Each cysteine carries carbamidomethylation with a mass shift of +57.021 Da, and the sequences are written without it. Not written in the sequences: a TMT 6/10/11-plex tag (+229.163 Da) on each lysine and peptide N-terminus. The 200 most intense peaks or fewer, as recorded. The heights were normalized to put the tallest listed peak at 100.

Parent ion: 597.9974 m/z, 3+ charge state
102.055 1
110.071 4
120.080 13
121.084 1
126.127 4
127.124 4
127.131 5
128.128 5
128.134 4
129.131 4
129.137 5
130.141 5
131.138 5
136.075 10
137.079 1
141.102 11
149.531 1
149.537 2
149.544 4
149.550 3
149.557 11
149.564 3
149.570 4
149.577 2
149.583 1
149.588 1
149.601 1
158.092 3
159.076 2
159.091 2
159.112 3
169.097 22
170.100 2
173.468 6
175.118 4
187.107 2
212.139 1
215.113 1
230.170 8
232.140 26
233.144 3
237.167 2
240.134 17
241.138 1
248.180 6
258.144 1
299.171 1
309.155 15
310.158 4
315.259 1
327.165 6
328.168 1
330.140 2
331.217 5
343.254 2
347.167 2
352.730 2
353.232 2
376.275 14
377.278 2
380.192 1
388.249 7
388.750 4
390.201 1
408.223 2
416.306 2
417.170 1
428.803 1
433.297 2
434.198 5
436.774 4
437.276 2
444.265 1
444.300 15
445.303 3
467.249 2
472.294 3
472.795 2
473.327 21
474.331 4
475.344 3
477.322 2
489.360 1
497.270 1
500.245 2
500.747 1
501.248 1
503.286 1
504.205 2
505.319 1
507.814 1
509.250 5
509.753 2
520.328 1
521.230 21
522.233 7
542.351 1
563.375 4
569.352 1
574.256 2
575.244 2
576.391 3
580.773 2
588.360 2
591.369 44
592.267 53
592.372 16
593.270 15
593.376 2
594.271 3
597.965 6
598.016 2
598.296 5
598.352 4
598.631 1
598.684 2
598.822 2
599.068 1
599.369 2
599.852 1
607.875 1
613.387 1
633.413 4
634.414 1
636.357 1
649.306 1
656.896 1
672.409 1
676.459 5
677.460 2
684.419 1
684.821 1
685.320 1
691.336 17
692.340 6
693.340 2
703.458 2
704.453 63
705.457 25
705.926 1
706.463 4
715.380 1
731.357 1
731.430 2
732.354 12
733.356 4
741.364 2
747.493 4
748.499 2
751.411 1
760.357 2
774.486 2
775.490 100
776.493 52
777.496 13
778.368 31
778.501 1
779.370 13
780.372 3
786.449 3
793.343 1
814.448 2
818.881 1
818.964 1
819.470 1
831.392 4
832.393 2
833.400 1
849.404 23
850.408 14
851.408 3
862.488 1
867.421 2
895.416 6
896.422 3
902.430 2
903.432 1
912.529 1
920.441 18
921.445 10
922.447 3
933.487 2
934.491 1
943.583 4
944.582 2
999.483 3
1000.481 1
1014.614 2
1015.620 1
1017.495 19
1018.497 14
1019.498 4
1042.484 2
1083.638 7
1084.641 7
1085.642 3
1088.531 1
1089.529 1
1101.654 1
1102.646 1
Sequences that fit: {"TIFLAPAASVASSDGR": "very strong, 99%"}
Modifications: only the fixed ones; Mass error: -1.4 ppm; Protein's organism: Chaetomium thermophilum
Peak annotations: 120.08 -> immonium F; 121.08 -> immonium F+i; 126.13 -> reporter; 127.12 -> reporter; 127.13 -> reporter; 128.13 -> reporter; 128.13 -> reporter; 129.13 -> reporter; 129.14 -> reporter; 130.14 -> reporter; 131.14 -> reporter; 141.10 -> AP-28 internal; 158.09 -> y1-17; 159.08 -> AS internal; 159.11 -> SV-28 internal; 169.10 -> AP internal; 170.10 -> AP internal+i; 175.12 -> y1; 187.11 -> SV internal; 215.11 -> y2-17; 230.17 -> intact tag; 232.14 -> y2; 233.14 -> y2+i; 240.13 -> APA internal; 241.14 -> APA internal+i; 258.14 -> ASV internal; 327.17 -> PAAS internal; 328.17 -> PAAS internal+i; 330.14 -> y3-17; 331.22 -> b1; 347.17 -> y3; 416.31 -> a2; 417.17 -> y4-17; 434.20 -> y4; 444.30 -> b2; 445.30 -> b2+i; 497.27 -> PAASVA internal; 500.25 -> y11-18^2; 500.75 -> y11-18^2+i; 501.25 -> y11-18^2+2i; 504.21 -> y5-17; 509.25 -> y11^2; 509.75 -> y11^2+i; 521.23 -> y5; 522.23 -> y5+i; 563.38 -> a3; 574.26 -> y6-18; 575.24 -> y6-17; 591.37 -> b3; 592.27 -> y6; 592.37 -> b3+i; 593.27 -> y6+i; 593.38 -> b3+2i; 594.27 -> y6+2i; 676.46 -> a4; 677.46 -> a4+i; 691.34 -> y7; 692.34 -> y7+i; 693.34 -> y7+2i; 704.45 -> b4; 705.46 -> b4+i; 706.46 -> b4+2i; 747.49 -> a5; 748.50 -> a5+i; 760.36 -> y8-18; 775.49 -> b5; 776.49 -> b5+i; 777.50 -> b5+2i; 778.37 -> y8; 778.50 -> b5+3i; 779.37 -> y8+i; 780.37 -> y8+2i; 831.39 -> y9-18; 832.39 -> y9-18+i; 833.40 -> y9-18+2i; 849.40 -> y9; 850.41 -> y9+i; 851.41 -> y9+2i; 902.43 -> y10-18; 903.43 -> y10-18+i; 920.44 -> y10; 921.45 -> y10+i; 922.45 -> y10+2i; 943.58 -> b7; 944.58 -> b7+i; 999.48 -> y11-18; 1000.48 -> y11-18+i; 1014.61 -> b8; 1015.62 -> b8+i; 1017.50 -> y11; 1018.50 -> y11+i; 1019.50 -> y11+2i; 1083.64 -> b9-18; 1084.64 -> b9-18+i; 1085.64 -> b9-18+2i; 1088.53 -> y12; 1089.53 -> y12+i; 1101.65 -> b9

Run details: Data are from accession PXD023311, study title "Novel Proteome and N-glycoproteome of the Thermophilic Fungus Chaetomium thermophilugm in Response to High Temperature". Sampled organism(s): Thermochaetoides thermophila. Recorded for this sample: strain: CGMCC 3.17990; material: mycelium; medium: CCM medium; time: 3 days growth; temperature: 30, 50 and 55 °C mixed in one TMT set; fraction: 3. The protease here was trypsin. The instrument in this experiment was Q Exactive Plus; ions were fragmented by HCD.